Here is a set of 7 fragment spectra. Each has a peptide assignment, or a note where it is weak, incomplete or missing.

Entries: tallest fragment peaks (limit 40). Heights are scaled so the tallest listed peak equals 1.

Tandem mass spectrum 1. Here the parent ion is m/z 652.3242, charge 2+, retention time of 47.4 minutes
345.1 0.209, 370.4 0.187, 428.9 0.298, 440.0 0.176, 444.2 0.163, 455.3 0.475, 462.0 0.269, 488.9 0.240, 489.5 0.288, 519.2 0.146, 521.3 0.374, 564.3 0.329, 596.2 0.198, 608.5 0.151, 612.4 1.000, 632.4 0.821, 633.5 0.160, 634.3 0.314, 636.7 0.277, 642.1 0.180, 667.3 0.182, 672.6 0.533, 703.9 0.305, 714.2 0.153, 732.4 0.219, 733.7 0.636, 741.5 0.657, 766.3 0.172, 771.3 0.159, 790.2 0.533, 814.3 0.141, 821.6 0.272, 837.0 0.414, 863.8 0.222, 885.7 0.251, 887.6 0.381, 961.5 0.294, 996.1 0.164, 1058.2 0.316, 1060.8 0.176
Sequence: DEC[+71.0371]NVVEVVAR, probability 0.90
Source protein: Nucleoplasmin-3 (NPM3, O75607)
Species: Homo sapiens
Precursor neutral mass: 1302.634 Da
Peaks accounted for:
  632.4 b5
  633.5 b5 iso1
  672.6 y6
  885.7 y8

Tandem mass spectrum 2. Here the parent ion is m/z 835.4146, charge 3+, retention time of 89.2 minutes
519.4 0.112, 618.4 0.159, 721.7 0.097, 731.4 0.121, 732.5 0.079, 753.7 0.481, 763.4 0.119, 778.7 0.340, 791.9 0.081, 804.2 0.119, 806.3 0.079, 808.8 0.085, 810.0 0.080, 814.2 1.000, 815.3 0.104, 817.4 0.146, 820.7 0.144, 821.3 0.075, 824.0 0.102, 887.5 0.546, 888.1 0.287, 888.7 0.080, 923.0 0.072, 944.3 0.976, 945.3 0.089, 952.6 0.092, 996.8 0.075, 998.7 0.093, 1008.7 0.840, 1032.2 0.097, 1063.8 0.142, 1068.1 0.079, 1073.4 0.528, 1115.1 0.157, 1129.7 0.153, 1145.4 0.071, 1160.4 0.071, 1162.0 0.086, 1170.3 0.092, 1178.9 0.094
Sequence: VFLEELM[Oxidation]APVASIWLSQDM[Oxidation]HR, probability 0.90
Modifications: oxidation on M7 and oxidation on M19
Molecular formula: C112H174N28O33S2
Cleavages seen: 8 of 20
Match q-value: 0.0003
Source protein: Exportin-5 (XPO5, Q9HAV4)
Species: Homo sapiens
Precursor neutral mass: 2503.222 Da
Peaks accounted for:
  519.4 y13+++
  618.4 b5
  731.4 b6
  753.7 y19+++
  778.7 y13++
  814.2 y14++
  887.5 y15++
  944.3 y16++
  1008.7 y17++
  1073.4 y18++
  1129.7 y19++
  1145.4 b10

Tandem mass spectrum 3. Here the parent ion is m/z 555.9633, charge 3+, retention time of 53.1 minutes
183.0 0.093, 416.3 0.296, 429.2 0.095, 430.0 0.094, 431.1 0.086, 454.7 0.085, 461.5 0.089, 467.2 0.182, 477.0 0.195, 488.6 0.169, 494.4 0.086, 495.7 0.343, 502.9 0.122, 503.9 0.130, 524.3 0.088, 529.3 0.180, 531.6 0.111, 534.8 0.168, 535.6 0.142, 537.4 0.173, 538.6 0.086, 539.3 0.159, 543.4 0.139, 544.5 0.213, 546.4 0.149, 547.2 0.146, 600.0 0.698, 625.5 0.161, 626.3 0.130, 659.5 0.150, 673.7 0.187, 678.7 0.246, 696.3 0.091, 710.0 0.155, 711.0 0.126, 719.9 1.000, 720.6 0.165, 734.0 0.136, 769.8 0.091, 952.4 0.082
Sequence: KVPELM[Oxidation]EM[Oxidation]FLPATK, probability 0.99
Modifications: oxidation on M6 and oxidation on M8
Molecular formula: C75H124N16O22S2
Cleavages seen: 7 of 13
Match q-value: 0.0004
Source protein: AP-1 complex subunit gamma-1 (AP1G1, O43747)
Species: Homo sapiens
Precursor neutral mass: 1664.868 Da
Peaks accounted for:
  416.3 y4
  477.0 y8++
  495.7 b8++
  529.3 y5
  539.3 a5
  659.5 y6-NH3
  710.0 b12++
  719.9 y12++
  769.8 y13++
  952.4 y8

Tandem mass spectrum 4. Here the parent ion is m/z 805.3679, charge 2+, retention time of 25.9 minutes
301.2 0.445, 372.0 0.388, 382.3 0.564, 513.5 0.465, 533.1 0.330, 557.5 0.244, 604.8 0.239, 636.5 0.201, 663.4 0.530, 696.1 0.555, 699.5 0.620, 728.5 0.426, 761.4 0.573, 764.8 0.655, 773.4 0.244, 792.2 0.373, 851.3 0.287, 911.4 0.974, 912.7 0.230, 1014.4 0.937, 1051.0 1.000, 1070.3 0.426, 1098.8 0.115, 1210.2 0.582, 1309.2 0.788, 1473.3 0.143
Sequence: HYVIADTDEM[Oxidation]SANK, probability 0.90
Modifications: oxidation on M10
Molecular formula: C67H104N18O26S
Cleavages seen: 3 of 13
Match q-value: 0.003
Source protein: UDP-N-acetylglucosamine transferase subunit ALG14 (ALG14, Q96F25)
Species: Homo sapiens
Precursor neutral mass: 1608.721 Da
Peaks accounted for:
  301.2 b2
  382.3 b3-H2O
  513.5 b4
  699.5 b6
  911.4 y8

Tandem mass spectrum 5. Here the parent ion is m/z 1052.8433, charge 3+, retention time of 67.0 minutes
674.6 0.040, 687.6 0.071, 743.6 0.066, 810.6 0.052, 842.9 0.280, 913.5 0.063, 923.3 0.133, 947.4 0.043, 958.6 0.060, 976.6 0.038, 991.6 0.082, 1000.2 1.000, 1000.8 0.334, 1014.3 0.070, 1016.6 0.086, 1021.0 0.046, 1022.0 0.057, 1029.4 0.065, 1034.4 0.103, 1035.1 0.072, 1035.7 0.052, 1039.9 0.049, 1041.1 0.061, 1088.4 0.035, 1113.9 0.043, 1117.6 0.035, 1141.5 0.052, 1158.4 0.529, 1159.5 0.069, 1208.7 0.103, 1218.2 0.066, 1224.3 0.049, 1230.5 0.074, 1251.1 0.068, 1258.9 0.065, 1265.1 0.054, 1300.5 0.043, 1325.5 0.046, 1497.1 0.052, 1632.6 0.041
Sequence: EEEGLANGSAAEPAM[Oxidation]PNTYGVEPLPQEVLK, probability 0.90
Modifications: oxidation on M15
Molecular formula: C136H214N34O50S
Cleavages seen: 4 of 29
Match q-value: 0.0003
Source protein: DNA replication licensing factor MCM2 (MCM2, P49736)
Species: Homo sapiens
Precursor neutral mass: 3155.508 Da
Peaks accounted for:
  842.9 b17++ or y15++
  923.3 y8
  1000.2 y18++
  1029.4 b11
  1117.6 b22++
  1141.5 b12-NH3
  1158.4 b12
  1159.5 b12 iso1
  1208.7 y11

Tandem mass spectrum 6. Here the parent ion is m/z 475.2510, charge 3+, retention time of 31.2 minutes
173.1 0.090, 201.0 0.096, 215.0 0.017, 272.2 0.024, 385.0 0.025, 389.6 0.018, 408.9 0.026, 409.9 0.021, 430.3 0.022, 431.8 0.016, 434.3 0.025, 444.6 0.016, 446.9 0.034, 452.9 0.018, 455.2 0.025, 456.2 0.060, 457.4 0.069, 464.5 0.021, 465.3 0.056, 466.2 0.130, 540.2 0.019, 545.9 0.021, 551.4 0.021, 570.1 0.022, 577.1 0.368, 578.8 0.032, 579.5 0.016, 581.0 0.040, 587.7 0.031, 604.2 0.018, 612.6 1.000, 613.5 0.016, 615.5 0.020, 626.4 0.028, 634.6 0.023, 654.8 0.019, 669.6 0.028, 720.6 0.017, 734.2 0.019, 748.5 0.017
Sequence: TAVDTVFRFDPR, probability 0.90
Modifications: none
Molecular formula: C64H98N18O19
Cleavages seen: 1 of 11
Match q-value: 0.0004
Precursor neutral mass: 1422.731 Da
Peaks accounted for:
  173.1 b2
  577.1 y9++ or b10++
  626.4 y10++

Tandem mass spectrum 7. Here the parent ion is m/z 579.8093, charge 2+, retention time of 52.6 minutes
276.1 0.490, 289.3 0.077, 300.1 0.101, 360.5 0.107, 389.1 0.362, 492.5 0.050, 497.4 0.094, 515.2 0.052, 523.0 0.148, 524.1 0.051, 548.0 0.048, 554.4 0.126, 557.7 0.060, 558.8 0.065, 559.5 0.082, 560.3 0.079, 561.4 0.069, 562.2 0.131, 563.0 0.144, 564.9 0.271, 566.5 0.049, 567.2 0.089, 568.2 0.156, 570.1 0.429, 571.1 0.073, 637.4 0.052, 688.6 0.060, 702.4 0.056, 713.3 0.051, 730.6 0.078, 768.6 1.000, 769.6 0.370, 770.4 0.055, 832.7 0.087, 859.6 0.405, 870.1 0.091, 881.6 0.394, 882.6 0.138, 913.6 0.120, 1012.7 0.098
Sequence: none found
Precursor neutral mass: 1157.604 Da

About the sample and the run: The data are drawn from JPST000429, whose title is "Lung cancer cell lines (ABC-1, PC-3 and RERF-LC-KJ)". The origin of the sample is Homo sapiens. Proteolysis was carried out with trypsin. Data were collected with CID fragmentation on LTQ Orbitrap. Fragment masses are of low resolution, good to about 0.5 m/z.